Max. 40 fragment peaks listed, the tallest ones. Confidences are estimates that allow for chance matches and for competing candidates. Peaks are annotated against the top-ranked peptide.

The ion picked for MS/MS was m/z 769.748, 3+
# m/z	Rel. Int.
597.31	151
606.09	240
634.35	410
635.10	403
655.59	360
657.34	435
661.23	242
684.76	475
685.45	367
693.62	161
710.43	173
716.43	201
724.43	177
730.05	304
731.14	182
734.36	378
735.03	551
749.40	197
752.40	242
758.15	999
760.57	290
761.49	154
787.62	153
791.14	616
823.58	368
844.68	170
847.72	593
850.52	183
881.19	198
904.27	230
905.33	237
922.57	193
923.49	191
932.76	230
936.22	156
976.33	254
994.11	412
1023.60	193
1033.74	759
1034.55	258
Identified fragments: 716.43 = y6 | 606.09 = y10²⁺ | 634.35 = y11²⁺ | 684.76 = y12²⁺ | 734.36 = y13²⁺ | 791.14 = y14²⁺ | 847.72 = y15²⁺ | 904.27 = y16²⁺ | 932.76 = y17²⁺ | 976.33 = y18²⁺ | 1033.74 = y19²⁺ | 710.43 = b7-NH3 | 922.57 = b9-NH3 | 787.62 = b15-H2O²⁺ | 844.68 = b16-H2O²⁺
ID: QLDSGLLLVTGPFHLNGC[Carbamidomethyl]PLR
P(correct): 0.99
Calculated mass: 2306.2205 Da
Share of listed intensity explained: 41%
Bonds covered: 11 of 20
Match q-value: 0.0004
Neutral mass: 2306.222 Da
Residues the ladder does not order: Q1-L2, P12-L15, N16-R21

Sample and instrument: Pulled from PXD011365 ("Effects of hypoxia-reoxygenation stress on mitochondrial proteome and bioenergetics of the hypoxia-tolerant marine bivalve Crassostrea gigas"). The sample under study is from Magallana gigas. Experimental condition: material: gill mitochondria; extract: phosphoprotein-enriched mitochondrial proteins. Cleaved with trypsin. Fragment masses are of low resolution, good to about 0.5 m/z.